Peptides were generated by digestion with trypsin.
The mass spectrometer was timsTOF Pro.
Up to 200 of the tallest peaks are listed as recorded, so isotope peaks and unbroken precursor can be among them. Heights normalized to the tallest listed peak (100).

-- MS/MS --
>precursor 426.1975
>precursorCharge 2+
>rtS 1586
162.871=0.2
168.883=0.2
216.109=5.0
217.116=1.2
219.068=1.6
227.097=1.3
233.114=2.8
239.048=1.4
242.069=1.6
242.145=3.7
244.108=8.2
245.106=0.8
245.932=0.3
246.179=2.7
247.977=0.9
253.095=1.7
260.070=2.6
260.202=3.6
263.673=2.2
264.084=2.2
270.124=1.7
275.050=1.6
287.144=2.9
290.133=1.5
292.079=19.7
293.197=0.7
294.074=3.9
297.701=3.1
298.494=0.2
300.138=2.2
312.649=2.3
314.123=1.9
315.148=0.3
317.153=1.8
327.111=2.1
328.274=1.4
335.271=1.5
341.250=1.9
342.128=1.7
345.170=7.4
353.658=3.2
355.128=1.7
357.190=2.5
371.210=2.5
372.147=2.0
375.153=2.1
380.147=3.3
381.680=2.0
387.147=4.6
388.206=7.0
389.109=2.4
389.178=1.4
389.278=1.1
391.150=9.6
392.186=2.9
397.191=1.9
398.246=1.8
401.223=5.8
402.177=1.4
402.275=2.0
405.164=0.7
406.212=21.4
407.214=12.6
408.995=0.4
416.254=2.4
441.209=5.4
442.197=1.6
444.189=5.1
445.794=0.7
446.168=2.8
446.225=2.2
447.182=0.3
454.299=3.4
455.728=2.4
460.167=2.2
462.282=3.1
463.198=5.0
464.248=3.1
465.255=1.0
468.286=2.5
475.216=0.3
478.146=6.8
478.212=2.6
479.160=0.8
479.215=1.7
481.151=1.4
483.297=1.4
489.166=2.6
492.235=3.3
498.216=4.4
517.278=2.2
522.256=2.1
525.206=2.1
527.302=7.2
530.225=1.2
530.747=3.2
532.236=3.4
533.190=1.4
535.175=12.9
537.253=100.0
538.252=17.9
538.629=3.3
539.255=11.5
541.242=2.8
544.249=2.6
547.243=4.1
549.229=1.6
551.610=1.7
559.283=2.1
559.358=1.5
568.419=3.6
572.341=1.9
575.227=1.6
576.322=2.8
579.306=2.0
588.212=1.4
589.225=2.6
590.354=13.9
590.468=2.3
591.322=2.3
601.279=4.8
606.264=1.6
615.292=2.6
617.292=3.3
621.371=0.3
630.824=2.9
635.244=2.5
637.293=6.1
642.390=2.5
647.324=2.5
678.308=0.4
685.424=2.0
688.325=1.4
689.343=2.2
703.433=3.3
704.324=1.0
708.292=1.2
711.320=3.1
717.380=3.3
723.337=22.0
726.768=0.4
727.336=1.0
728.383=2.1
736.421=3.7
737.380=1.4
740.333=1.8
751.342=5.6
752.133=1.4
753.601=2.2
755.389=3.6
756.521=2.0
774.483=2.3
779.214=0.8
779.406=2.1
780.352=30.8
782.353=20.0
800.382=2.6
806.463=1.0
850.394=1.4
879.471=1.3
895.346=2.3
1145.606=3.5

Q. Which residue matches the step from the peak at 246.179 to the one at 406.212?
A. The gap amounts to 160.033; the matching residue is cysteine (C) with carbamidomethylation at residue mass 160.031.

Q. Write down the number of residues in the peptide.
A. Number of residues: 7.

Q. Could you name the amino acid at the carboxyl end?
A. K, lysine.

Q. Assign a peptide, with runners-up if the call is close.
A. AGWMC(cam)VK (0.99)

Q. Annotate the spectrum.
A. 246.179 -> y2; 315.148 -> b3; 353.658 -> y5-NH3++; 391.150 -> internal MC(cam)V; 406.212 -> y3; 407.214 -> y3 iso1; 537.253 -> y4; 538.252 -> y4 iso1; 539.255 -> y4 iso2; 588.212 -> b5-H2O; 723.337 -> y5; 780.352 -> y6

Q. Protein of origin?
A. 3-hydroxyacyl-[acyl-carrier-protein] dehydratase (SAMN05444388_102219, A0A1M5IR93), residues 129 to 135 (shared; other genes: 1).

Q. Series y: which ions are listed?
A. y2, y3, y4, y5 and y6.